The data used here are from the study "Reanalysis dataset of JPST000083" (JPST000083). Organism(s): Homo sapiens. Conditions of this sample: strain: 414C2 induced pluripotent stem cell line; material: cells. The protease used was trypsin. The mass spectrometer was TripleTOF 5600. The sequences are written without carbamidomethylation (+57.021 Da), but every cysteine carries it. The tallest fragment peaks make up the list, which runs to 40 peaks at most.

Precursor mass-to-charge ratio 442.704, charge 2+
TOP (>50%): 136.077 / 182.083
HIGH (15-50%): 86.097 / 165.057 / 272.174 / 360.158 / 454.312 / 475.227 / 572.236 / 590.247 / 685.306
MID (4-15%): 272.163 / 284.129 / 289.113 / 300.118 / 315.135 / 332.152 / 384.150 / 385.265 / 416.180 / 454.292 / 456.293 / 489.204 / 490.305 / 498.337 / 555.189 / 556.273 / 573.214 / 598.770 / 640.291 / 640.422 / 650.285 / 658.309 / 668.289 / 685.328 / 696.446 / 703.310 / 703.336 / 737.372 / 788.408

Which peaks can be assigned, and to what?
86.097 immonium L/I, 136.077 immonium Y, 182.083 y1, 289.113 b3, 360.158 b4, 416.180 int NAET, 489.204 b5, 572.236 b6-H2O, 573.214 b6-NH3, 590.247 b6, 685.306 b7-H2O, 703.336 b7

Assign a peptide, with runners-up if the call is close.
1. SSNAETLY - 90%

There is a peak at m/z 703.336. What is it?
The ion b7 accounts for m/z 703.336: the first 7 residues (SSNAETL), charge 1+.

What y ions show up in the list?
y1.

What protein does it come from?
Proteasome activator complex subunit 3 (PSME3, P61289), residues 247 to 254.